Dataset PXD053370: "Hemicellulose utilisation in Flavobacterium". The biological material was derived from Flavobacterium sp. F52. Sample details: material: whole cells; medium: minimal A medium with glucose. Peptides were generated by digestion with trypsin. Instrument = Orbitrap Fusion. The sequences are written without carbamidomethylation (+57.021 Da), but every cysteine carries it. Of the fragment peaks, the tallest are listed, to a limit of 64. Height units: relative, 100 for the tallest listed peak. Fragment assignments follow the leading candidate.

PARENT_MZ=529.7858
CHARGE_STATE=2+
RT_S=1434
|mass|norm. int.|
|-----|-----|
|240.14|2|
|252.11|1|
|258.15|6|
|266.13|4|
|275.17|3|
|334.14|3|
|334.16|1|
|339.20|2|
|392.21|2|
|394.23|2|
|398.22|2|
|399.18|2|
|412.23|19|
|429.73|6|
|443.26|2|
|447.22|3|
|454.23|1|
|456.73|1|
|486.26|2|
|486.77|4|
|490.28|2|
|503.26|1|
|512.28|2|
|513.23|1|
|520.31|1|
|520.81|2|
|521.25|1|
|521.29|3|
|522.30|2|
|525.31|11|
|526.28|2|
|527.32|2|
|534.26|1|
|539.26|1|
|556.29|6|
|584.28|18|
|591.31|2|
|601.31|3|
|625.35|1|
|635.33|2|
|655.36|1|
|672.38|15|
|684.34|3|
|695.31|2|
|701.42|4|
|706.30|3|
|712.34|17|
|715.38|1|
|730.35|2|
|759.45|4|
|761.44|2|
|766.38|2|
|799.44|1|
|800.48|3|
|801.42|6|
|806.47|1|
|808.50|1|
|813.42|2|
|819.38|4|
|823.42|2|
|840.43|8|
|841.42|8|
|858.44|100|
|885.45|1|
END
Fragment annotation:
m/z 240.14: b3-18
m/z 258.15: b3
m/z 275.17: y2
m/z 334.14: GEF internal
m/z 392.21: y6-18^2+
m/z 398.22: FLH internal
m/z 412.23: y3
m/z 429.73: y7^2+
m/z 447.22: IGEF internal
m/z 456.73: b8^2+
m/z 486.26: y8^2+
m/z 525.31: y4
m/z 526.28: FLHQ internal
m/z 534.26: b5
m/z 655.36: y5-17
m/z 672.38: y5
m/z 766.38: b7-18
m/z 801.42: y6
m/z 840.43: y7-18
m/z 841.42: y7-17
m/z 858.44: y7
Candidate sequences:
1) SIGEFLHQK (prob. 0.99)
Elemental formula: C48H75N13O14
Error: +1.3 ppm
Explained intensity: 62%
Bond coverage: 8 of 8
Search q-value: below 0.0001
Precursor neutral mass: 1057.557 Da